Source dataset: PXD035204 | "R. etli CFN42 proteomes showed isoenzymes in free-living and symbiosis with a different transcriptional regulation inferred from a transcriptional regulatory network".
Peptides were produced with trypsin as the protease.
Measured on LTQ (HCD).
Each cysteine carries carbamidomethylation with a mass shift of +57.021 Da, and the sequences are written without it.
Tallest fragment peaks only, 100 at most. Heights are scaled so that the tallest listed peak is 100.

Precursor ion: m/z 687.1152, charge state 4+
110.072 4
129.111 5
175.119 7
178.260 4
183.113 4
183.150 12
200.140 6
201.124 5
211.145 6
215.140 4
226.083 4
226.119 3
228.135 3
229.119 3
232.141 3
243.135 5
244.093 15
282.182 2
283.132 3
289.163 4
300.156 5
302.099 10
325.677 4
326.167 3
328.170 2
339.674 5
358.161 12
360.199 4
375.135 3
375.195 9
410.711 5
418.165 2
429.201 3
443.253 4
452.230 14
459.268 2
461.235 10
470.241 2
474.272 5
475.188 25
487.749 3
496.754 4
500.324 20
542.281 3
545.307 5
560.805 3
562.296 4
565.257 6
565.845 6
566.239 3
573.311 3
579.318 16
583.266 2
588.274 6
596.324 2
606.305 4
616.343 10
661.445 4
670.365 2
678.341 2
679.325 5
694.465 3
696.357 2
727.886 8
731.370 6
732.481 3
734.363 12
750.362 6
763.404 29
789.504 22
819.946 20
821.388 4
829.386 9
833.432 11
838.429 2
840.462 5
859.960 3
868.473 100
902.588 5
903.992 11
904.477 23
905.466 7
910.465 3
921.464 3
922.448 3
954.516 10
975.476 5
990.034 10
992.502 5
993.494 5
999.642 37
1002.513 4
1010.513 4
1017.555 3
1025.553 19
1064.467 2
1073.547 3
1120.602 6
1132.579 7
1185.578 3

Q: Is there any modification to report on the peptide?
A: Yes, oxidation on M4.

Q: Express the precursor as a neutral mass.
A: In daltons, 2744.432, from (m/z − 1.00728) × 4.

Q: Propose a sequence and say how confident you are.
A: QVAM(ox)HIAATAPLAIRPEEVDAAVAER - very high

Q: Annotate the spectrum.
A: [(110.072, "H immonium"), (175.119, "y1"), (183.150, "int(PL-CO)"), (200.140, "a2"), (201.124, "int(EV-CO)"), (211.145, "int(PL)"), (228.135, "b2"), (229.119, "int(EV)"), (282.182, "int(APL)"), (283.132, "b5-H2O 2+"), (300.156, "int(VAE)"), (339.674, "b6-H2O 2+"), (358.161, "int(EEV)"), (375.195, "y3"), (410.711, "b8-H2O 2+"), (461.235, "b9-H2O 2+"), (470.241, "b9 2+"), (474.272, "y4"), (496.754, "b10-H2O 2+"), (545.307, "y5"), (565.257, "b5-H2O"), (566.239, "b5-NH3"), (579.318, "y16 3+"), (583.266, "b5"), (596.324, "b17 3+"), (616.343, "y6"), (678.341, "b6-H2O"), (679.325, "b6-NH3"), (696.357, "b6"), (727.886, "y13 2+"), (731.370, "y7"), (750.362, "b7-NH3"), (763.404, "y14 2+"), (819.946, "y15 2+"), (838.429, "b8"), (859.960, "y16-NH3 2+"), (868.473, "y16 2+"), (903.992, "y17 2+"), (921.464, "b9-H2O"), (922.448, "b9-NH3"), (954.516, "y18 2+"), (990.034, "y19 2+"), (992.502, "b10-H2O"), (993.494, "b10-NH3"), (1010.513, "b10"), (1025.553, "y20 2+"), (1185.578, "y11")]

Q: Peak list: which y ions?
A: y1, y3, y4, y5, y6, y7, y11, y13, y14, y15, y16, y17, y18, y19 and y20.

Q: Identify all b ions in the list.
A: b2, b5, b6, b8, b9, b10 and b17.

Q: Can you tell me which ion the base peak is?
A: Ion: y16 2+. m/z: 868.473. Corresponds to the last 16 residues (PLAIRPEEVDAAVAER), charge 2+.

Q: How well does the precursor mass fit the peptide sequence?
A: Referenced to the computed m/z of 687.1143, the error is +1.4 ppm.